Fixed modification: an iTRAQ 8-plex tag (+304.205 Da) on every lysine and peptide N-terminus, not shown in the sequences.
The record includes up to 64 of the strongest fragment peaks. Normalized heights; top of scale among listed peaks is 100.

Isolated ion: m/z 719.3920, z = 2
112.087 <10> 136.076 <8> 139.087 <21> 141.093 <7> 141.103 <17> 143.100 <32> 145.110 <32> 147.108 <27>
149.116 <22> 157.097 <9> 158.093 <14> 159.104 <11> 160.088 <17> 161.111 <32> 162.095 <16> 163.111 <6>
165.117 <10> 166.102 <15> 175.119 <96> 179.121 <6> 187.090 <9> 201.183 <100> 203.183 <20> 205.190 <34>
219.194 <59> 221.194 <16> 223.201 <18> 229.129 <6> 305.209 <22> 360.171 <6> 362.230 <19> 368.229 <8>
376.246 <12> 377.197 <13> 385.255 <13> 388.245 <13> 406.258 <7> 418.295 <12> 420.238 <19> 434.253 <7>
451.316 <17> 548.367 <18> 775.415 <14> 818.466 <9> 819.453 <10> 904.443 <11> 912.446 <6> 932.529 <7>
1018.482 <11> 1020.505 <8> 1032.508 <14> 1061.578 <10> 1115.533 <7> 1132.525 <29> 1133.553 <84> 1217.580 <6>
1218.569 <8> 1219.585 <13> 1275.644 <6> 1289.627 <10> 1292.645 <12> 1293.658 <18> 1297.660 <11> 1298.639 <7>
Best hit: TQEGVLEMAR
Conf.: strong
Could also be: n/a
Mods: only the fixed ones
Theoretical neutral mass: 1436.7600 Da
Explained intensity: 19%
Backbone bonds with an ion: 7 of 9
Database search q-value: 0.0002
Observed mass: 1436.769 Da
Peaks accounted for:
112.087 <10>[Imm-R-NH3] 136.076 <8>[unassigned] 139.087 <21>[unassigned] 141.093 <7>[unassigned] 141.103 <17>[unassigned] 143.100 <32>[unassigned] 145.110 <32>[unassigned] 147.108 <27>[unassigned]
149.116 <22>[unassigned] 157.097 <9>[unassigned] 158.093 <14>[y1-NH3] 159.104 <11>[unassigned] 160.088 <17>[unassigned] 161.111 <32>[unassigned] 162.095 <16>[unassigned] 163.111 <6>[unassigned]
165.117 <10>[unassigned] 166.102 <15>[unassigned] 175.119 <96>[y1] 179.121 <6>[unassigned] 187.090 <9>[unassigned] 201.183 <100>[unassigned] 203.183 <20>[unassigned] 205.190 <34>[unassigned]
219.194 <59>[unassigned] 221.194 <16>[unassigned] 223.201 <18>[unassigned] 229.129 <6>[y2-NH3] 305.209 <22>[unassigned] 360.171 <6>[y3-NH3] 362.230 <19>[unassigned] 368.229 <8>[unassigned]
376.246 <12>[unassigned] 377.197 <13>[y3] 385.255 <13>[unassigned] 388.245 <13>[unassigned] 406.258 <7>[b1] 418.295 <12>[unassigned] 420.238 <19>[unassigned] 434.253 <7>[unassigned]
451.316 <17>[unassigned] 548.367 <18>[unassigned] 775.415 <14>[y7] 818.466 <9>[unassigned] 819.453 <10>[b5] 904.443 <11>[y8] 912.446 <6>[unassigned] 932.529 <7>[b6]
1018.482 <11>[unassigned] 1020.505 <8>[unassigned] 1032.508 <14>[y9] 1061.578 <10>[b7] 1115.533 <7>[unassigned] 1132.525 <29>[unassigned] 1133.553 <84>[unassigned] 1217.580 <6>[unassigned]
1218.569 <8>[unassigned] 1219.585 <13>[unassigned] 1275.644 <6>[unassigned] 1289.627 <10>[unassigned] 1292.645 <12>[unassigned] 1293.658 <18>[unassigned] 1297.660 <11>[unassigned] 1298.639 <7>[unassigned]

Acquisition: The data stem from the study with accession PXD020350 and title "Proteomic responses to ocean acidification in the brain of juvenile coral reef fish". This one is from Acanthochromis polyacanthus. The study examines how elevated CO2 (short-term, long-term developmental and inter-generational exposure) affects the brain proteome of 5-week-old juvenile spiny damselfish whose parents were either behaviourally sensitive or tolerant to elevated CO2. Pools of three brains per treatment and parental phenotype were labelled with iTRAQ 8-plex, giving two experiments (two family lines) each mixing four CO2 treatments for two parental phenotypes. Whole brain proteins from AllPrep flow-through, acetone precipitated, urea lysis, trypsin digestion, Sep-Pak desalting, iTRAQ 8-plex labelling of pooled samples, SCX fractionation into 15 fractions, nanoLC-MS/MS on Q Exactive HF, positive mode, top-10 HCD, three technical replicates. Experimental condition: material: whole brain; time: juvenile, 5 weeks old; extract: protein, tryptic peptides, SCX fractionated; mixed channels: control and elevated CO2 (short-term, long-term, inter-generational) for sensitive and tolerant parental phenotypes. Cleaved with trypsin. Acquired on Q Exactive HF.